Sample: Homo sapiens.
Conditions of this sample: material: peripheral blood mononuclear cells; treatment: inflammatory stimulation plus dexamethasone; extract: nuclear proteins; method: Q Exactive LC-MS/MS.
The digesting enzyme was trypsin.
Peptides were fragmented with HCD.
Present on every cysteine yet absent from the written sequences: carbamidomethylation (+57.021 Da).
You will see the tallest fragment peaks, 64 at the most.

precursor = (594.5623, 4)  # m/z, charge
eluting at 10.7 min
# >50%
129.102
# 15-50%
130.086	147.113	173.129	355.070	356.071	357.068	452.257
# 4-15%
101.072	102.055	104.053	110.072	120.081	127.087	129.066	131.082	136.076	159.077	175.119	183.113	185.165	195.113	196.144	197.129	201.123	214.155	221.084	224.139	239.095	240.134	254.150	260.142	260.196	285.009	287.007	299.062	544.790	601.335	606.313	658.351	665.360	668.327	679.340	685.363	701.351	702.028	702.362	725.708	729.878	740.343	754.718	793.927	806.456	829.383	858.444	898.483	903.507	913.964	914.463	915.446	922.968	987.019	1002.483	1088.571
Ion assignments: y1 at 147.113; y2 at 260.196; y9 at 1088.571; y9^2 at 544.790; y10^2 at 601.335; y11^2 at 665.360; y12^2 at 729.878; y13^2 at 793.927; y14^2 at 858.444; y15^2 at 922.968; y16^2 at 987.019; y16^3 at 658.351; y17^3 at 702.028; y18^3 at 725.708; y19^3 at 754.718; b2 at 201.123; y1-H2O at 129.102; y1-NH3 at 130.086; y15-H2O^2 at 913.964; y15-NH3^2 at 914.463; b2-H2O at 183.113; b3-H2O at 254.150; b12-NH3^2 at 679.340; a2 at 173.129; imm(Q) at 101.072; imm(E) at 102.055; imm(M) at 104.053; y17^3+i at 702.362
Likeliest peptide: ISAMKEEKEQLSAERQEQIK (99%)
Molecular formula: C99H171N29O36S; Calculated monoisotopic mass: 2374.2162 Da; Error: +1.6 ppm; Share of listed intensity explained: 51%; Cleavages seen: 13 of 19